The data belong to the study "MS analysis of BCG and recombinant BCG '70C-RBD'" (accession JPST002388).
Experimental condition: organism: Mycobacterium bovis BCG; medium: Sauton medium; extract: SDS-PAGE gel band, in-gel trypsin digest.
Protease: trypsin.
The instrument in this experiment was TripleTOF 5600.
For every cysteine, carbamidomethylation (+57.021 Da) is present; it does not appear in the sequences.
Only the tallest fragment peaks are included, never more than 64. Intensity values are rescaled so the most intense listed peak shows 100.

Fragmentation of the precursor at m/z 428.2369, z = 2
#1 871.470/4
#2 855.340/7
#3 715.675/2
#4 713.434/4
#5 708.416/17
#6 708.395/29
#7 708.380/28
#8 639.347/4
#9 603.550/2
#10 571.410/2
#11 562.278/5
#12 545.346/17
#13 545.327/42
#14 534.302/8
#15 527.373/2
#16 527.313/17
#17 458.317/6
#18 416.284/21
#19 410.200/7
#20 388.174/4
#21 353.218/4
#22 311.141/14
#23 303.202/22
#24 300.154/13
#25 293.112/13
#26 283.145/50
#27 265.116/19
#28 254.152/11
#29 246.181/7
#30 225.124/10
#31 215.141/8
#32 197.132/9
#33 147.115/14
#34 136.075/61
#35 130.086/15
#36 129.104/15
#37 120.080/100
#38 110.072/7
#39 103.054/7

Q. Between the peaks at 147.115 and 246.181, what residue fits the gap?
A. A residue mass of 99.068, that of valine (V), matches the observed gap of 99.066.

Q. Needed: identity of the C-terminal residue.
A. K = lysine.

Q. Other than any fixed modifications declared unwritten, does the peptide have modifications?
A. No, nothing to report.

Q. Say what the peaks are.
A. 120.080 [immonium F] | 130.086 [y1-NH3] | 136.075 [immonium Y] | 147.115 [y1] | 246.181 [y2] | 265.116 [internal-YE-CO] | 283.145 [a2] | 293.112 [internal-YE] | 300.154 [internal-ELG] | 303.202 [y3] | 311.141 [b2] | 416.284 [y4] | 527.313 [y5-H2O] | 545.327 [y5] | 708.395 [y6]

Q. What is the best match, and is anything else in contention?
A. FYELGVK [90%]

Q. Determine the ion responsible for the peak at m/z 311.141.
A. m/z 311.141 is identified as b2, representing the first 2 residues (FY), charge 1+.

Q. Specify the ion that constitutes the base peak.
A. That peak, m/z 120.080, is immonium F: the immonium ion of phenylalanine.